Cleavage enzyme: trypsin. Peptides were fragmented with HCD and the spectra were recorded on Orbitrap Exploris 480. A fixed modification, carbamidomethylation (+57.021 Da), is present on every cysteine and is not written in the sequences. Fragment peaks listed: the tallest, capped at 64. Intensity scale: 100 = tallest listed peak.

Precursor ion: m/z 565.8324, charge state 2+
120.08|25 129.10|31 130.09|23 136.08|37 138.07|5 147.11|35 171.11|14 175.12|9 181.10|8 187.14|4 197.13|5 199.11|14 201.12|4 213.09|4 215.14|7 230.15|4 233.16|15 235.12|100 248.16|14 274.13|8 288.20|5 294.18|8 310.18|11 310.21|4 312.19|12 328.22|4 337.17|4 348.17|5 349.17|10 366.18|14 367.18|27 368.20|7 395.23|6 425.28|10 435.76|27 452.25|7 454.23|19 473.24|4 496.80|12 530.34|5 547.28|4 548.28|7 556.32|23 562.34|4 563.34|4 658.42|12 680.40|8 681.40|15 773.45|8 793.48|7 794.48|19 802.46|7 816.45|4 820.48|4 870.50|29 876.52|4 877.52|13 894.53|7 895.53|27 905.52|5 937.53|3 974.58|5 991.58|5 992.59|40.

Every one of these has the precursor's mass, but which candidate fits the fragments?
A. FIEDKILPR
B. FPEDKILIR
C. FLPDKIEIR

Final answer: C, FLPDKIEIR.

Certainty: very strong
Ion assignments: 120.08 [imm F], 175.12 [y1], 233.16 [a2], 288.20 [y2], 435.76 [y7^2+], 473.24 [b4], 658.42 [y5], 773.45 [y6], 870.50 [y7]